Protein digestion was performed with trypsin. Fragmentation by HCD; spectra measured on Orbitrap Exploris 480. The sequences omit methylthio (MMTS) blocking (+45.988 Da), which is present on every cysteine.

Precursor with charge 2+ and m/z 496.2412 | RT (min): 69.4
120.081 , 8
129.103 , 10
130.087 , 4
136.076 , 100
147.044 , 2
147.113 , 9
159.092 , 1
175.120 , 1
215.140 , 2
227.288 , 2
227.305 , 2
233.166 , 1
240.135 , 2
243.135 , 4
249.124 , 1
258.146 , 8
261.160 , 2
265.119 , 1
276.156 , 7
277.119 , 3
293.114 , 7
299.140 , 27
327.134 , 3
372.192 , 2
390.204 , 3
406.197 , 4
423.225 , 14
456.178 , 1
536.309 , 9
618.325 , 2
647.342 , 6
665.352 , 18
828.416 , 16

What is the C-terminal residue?
Residue: lysine (K).

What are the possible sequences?
YYELFEK
Confidence: near certain

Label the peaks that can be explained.
136.076 (imm Y); 299.140 (a2); 665.352 (y5); 828.416 (y6); 423.225 (y3); 129.103 (y1-H2O); 536.309 (y4); 147.113 (y1); 120.081 (imm F); 258.146 (y2-H2O); 276.156 (y2); 293.114 (internal YE); 647.342 (y5-H2O); 243.135 (internal EL); 130.087 (y1-NH3); 406.197 (y3-NH3); 277.119 (internal FE); 390.204 (internal ELF); 327.134 (b2); 372.192 (internal ELF-H2O); 261.160 (internal LF); 215.140 (internal EL-CO); 265.119 (internal YE-CO); 249.124 (internal FE-CO); 233.166 (internal LF-CO); 456.178 (b3)